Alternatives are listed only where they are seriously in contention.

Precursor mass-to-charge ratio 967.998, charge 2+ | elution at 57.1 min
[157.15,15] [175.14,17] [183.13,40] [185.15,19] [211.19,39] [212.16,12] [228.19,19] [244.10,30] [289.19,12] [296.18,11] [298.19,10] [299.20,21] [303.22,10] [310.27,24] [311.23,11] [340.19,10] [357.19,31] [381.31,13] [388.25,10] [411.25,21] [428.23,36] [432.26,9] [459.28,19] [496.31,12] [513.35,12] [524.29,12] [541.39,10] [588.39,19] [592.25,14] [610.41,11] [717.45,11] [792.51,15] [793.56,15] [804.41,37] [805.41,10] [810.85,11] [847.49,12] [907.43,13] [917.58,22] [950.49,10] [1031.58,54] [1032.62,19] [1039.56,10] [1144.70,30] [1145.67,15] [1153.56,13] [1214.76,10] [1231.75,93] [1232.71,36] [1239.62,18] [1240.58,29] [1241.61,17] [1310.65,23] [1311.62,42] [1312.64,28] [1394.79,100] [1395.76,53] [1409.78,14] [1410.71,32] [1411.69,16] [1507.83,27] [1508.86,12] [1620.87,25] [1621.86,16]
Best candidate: ALNELYSLNLSEEAVNR
Probability: 99%
Mods: none; Theoretical neutral mass: 1933.9745 Da; Backbone bonds with an ion: 14 of 16; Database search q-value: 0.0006; Protein: Mevalonate kinase (Tb04.1D20.470, Q57Y11); Protein positions: 123-139; Taxon: Trypanosoma brucei; Order not shown by the fragments: A1-L2, E13-A14
Fragment ions:
a(2) or y(1)-H2O	157.15
y(1)	175.14
b(2)	185.15
y(2)	289.19
b(3)	299.20
y(3)	388.25
b(4)-NH3	411.25
b(4)	428.23
y(4) or y(8)²⁺	459.28
a(5)	513.35
b(5)-NH3	524.29
b(5)	541.39
y(5)	588.39
y(6)	717.45
y(7)	804.41
y(7)+i	805.41
y(8)	917.58
y(9)	1031.58
y(9)+i	1032.62
y(10)	1144.70
y(10)+i	1145.67
y(11)-NH3	1214.76
y(11)	1231.75
y(11)+i	1232.71
y(12)	1394.79
y(12)+i	1395.76
y(13)	1507.83
y(13)+i	1508.86

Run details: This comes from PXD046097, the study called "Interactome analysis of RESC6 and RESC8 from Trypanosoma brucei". Organism: Trypanosoma brucei. Enzyme used for proteolysis: trypsin. Instrument: Orbitrap Fusion Lumos (fragmentation by HCD). The fragment scans are low resolution (about ±0.5 m/z).